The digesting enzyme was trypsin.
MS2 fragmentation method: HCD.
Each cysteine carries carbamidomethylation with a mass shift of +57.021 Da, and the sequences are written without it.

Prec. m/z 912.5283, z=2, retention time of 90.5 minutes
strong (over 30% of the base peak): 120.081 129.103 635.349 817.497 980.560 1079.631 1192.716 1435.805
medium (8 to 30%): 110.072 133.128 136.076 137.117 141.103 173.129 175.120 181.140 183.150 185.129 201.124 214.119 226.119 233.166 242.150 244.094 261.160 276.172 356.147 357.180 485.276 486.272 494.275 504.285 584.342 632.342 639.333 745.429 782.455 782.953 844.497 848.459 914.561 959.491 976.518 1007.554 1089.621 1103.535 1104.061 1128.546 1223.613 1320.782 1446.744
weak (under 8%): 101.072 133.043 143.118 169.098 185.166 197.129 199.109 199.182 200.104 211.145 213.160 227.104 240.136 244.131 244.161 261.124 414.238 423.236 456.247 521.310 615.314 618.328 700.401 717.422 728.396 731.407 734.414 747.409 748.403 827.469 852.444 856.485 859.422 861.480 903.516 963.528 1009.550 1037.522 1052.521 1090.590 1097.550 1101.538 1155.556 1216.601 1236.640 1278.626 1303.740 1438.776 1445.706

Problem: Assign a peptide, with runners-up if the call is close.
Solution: LFKDQLVYPLLAFTR
Certainty: confident, 99%

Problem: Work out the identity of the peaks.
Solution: imm(Q) = 101.072; imm(F) = 120.081; imm(Y) = 136.076; y1 = 175.120; int. PL-CO = 183.150; int. LA = 185.129; int. LV-CO = 185.166; int. PL = 211.145; int. LV = 213.160; a2 = 233.166; int. QL = 242.150; int. DQ = 244.094; int. KD = 244.131; int. YP = 261.124; b2 = 261.160; y2 = 276.172; int. DQL = 357.180; b7-NH3++ = 414.238; y3 = 423.236; int. DQLV = 456.247; int. KDQL = 485.276; b4-H2O = 486.272; y4 = 494.275; b4 = 504.285; b5-NH3 = 615.314; b5 = 632.342; b6-NH3 = 728.396; b6 = 745.429; y13++ = 782.455; y13++ M+1 = 782.953; y7 = 817.497; b7-NH3 = 827.469; b7 = 844.497; precursor-H2O++ = 903.516; y8-NH3 = 963.528; y8 = 980.560; b8 = 1007.554; y9 = 1079.631; y10 = 1192.716; y11-NH3 = 1303.740; y11 = 1320.782; y12 = 1435.805

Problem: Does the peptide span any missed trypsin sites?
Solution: 1 found, after K3.

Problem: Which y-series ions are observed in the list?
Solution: y1, y2, y3, y4, y7, y8, y9, y10, y11, y12 and y13.

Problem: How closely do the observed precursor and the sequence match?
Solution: Calc. m/z 912.5245, error +4.1 ppm.

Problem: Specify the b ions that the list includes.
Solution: b2, b4, b5, b6, b7 and b8.